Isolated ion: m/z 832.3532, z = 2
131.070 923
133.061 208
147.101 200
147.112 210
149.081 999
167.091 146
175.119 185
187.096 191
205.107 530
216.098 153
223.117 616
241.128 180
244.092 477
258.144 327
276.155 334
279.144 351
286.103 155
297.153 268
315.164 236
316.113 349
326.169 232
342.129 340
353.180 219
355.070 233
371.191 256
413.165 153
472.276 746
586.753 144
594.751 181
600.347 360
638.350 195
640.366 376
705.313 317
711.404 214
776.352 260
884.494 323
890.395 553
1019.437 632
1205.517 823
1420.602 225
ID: DQSQWENASENAER
Reliability: 0.99
Molecular formula: C66H98N22O29 | Mass error: +2.9 ppm | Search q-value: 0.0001 | Protein: Activity-dependent neuroprotector homeobox protein (Adnp, Q9Z103) | Residues: 1049-1062 | Organism: Mus musculus
Interpreted peaks:
- 175.119: y1
- 216.098: a2
- 244.092: b2
- 594.751: y10-NH3²⁺
- 705.313: y6
- 776.352: y7
- 890.395: y8
- 1019.437: y9
- 1205.517: y10
- 1420.602: y12

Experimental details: In terms of species, the sample is from Mus musculus. Recorded for this sample: strain: AML12; material: hepatocyte cell line cells; genotype: doxycycline-inducible Uhrf2-BioID; treatment: doxycycline + MG-132; dose: doxycycline 10 ug/ml, MG-132 5 uM; medium: DMEM, 10% FBS, 1% penicillin/streptomycin, 50 uM biotin; extract: streptavidin pull-down of biotinylated proteins. The enzyme used for digestion was trypsin. MS used: Q Exactive HF.